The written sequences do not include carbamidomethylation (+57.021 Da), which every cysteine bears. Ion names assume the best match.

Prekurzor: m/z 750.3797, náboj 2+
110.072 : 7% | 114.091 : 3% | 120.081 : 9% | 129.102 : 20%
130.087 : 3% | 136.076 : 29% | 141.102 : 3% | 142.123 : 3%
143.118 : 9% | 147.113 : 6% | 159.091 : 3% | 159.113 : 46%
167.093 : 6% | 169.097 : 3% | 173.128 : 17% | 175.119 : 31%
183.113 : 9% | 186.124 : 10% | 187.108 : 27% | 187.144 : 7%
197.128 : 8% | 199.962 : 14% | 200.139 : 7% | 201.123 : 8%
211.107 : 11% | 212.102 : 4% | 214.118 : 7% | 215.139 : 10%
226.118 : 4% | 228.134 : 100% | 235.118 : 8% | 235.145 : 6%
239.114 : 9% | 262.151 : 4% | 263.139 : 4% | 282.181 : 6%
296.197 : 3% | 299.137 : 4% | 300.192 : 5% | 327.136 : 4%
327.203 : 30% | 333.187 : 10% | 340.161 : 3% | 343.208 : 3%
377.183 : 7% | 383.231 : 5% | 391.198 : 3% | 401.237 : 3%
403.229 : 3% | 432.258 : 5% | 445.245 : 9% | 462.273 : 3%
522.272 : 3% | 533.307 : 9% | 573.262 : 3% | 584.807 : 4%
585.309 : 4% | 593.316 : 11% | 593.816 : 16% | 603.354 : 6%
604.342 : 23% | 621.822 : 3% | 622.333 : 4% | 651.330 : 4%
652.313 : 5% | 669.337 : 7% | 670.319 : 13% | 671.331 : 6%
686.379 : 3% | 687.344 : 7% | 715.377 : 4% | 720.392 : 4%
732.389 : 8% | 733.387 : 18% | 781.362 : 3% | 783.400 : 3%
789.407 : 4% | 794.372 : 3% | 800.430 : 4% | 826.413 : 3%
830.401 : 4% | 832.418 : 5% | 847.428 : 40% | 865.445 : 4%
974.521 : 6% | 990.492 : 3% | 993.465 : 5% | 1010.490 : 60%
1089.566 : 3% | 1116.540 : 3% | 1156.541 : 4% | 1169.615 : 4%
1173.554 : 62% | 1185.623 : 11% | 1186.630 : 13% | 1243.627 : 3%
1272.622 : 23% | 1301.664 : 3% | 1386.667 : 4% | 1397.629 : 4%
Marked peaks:
175.119,y1
262.151,y2
333.187,y3
432.258,y4
533.307,y5
604.342,y6
733.387,y7
847.428,y8
1010.490,y9
1173.554,y10
1272.622,y11
1386.667,y12
228.134,b2
327.203,b3
715.377,y7-H2O
830.401,y8-NH3
993.465,y9-NH3
211.107,b2-NH3
200.139,a2
173.128,internal-TV-CO
183.113,internal-TV-H2O
186.124,internal-NV-CO
201.123,internal-TV
214.118,internal-NV
235.145,internal-VY-CO
263.139,internal-VY
299.137,internal-YY-CO
327.136,internal-YY
377.183,internal-NVY
136.076,imm(Y)
Candidates: {"INVYYNEATVASR": 0.99}
Modifications: none
Molecular formula: C66H102N18O22
Theoretical neutral mass: 1498.7416 Da
Intensity explained: 55%
Backbone bonds with an ion: 12 of 12
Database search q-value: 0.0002
Measured neutral mass: 1498.745 Da
Order not fixed by the main ion series: none

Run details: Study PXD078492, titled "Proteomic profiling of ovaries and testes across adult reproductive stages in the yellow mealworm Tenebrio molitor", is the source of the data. Species sampled: Tenebrio molitor. Recorded for this sample: material: ovary; time: 1 days post-eclosion. Digestion of the proteins employed trypsin. Spectra from Q Exactive HF, fragmentation method HCD.